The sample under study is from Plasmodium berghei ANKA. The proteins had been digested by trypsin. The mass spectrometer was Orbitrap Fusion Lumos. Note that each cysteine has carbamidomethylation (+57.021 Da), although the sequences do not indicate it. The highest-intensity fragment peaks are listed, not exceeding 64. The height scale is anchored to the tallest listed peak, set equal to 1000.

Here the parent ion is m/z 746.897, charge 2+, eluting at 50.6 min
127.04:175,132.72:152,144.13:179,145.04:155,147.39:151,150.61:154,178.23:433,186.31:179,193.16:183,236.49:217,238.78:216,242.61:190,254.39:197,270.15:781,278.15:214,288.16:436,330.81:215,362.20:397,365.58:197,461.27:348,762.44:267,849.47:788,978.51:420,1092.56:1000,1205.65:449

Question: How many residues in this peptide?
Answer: Length: 14 residues.

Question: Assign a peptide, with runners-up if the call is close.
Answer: SSILNESSTIVNTK
Estimated confidence: 99%
Could also be: none

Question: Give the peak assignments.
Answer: 1092.56 = y10; 849.47 = y8; 270.15 = b3-H2O; 1205.65 = y11; 288.16 = b3; 978.51 = y9; 362.20 = y3; 461.27 = y4; 762.44 = y7

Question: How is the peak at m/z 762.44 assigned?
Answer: The ion at m/z 762.44 is y7, corresponding to the last 7 residues (STIVNTK), charge 1+.

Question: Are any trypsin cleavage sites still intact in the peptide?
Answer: None were missed.